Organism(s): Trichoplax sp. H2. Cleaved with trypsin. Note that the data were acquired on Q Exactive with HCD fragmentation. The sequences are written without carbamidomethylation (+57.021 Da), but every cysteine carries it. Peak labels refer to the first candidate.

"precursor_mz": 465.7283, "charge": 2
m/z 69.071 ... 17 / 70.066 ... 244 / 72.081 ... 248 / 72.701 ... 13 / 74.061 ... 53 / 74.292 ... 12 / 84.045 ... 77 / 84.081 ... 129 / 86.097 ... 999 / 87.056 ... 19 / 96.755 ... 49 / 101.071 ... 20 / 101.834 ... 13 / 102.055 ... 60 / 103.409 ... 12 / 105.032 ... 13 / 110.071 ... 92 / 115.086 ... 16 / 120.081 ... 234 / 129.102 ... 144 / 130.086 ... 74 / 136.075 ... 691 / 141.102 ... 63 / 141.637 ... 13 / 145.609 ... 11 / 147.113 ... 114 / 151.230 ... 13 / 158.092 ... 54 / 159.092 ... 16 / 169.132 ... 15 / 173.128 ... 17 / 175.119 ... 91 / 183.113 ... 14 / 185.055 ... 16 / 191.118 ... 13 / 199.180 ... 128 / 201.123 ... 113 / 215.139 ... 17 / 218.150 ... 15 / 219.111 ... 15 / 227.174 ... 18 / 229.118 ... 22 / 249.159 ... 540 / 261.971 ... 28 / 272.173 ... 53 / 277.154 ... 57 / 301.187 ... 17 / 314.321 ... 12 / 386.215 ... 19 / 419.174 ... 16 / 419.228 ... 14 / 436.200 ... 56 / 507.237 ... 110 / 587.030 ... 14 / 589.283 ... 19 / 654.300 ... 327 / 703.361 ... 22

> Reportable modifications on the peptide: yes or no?
No.

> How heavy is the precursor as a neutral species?
Computed: 929.442 Da. Method: (m/z − 1.00728) × 2.

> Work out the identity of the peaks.
Imm-T	74.061
Imm-L/I	86.097
Imm-F	120.081
Imm-Y	136.075
y1-NH3+	158.092
y1+	175.119
FA-CO internal	191.118
FA internal	219.111
a2+	249.159
b2+	277.154
y3-NH3+	419.174
y3+	436.200
y4+	507.237
y5+	654.300

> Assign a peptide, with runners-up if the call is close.
1) YIFATCR (0.85)